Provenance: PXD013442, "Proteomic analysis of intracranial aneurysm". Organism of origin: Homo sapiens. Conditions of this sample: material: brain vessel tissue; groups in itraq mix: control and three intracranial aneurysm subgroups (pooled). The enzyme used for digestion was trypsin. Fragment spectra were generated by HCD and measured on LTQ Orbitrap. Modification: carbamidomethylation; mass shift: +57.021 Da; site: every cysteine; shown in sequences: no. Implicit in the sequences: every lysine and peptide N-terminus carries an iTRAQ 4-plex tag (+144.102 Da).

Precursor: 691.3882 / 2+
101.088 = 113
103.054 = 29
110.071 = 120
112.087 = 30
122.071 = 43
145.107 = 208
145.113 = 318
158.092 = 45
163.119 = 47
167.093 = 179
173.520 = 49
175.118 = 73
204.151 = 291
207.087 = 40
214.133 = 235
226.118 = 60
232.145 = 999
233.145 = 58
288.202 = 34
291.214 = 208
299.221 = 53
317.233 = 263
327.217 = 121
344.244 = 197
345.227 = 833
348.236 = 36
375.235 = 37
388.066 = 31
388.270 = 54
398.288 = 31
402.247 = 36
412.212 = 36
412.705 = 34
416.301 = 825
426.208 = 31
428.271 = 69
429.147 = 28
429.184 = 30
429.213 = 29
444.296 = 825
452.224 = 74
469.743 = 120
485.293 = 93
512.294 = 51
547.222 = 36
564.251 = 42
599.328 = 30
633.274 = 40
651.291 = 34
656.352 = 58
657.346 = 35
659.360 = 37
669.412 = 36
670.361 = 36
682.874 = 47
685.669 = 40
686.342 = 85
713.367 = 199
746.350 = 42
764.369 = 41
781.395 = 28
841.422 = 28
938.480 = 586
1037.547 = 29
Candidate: SIVPQGGSHSLR (almost certain)
Molecular formula: C56[13C]3H100N19[15N]O18 | Monoisotopic mass: 1380.7595 Da | Share of listed intensity explained: 64% | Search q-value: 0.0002 | Protein match: Basement membrane-specific heparan sulfate proteoglycan core protein (HSPG2, P98160) | Protein positions: 1686-1697
Peak labels:
175.118 y1 +R
288.202 y2 +L
375.235 y3 +S
512.294 y4 +H
599.328 y5 +S
656.352 y6 +G
713.367 y7 +G
841.422 y8 +Q
938.480 y9 +P
469.743 y9²⁺
1037.547 y10 +V
232.145 b1 +S
345.227 b2 +I
444.296 b3 +V
669.412 b5 +PQ
158.092 y1-NH3
412.212 y8-H2O²⁺
412.705 y8-NH3²⁺
327.217 b2-H2O
317.233 a2
416.301 a3
682.874 prec-NH3²⁺
226.118 int. PQ
564.251 int. PQGGSH
110.071 imm. H
112.087 imm. R-NH3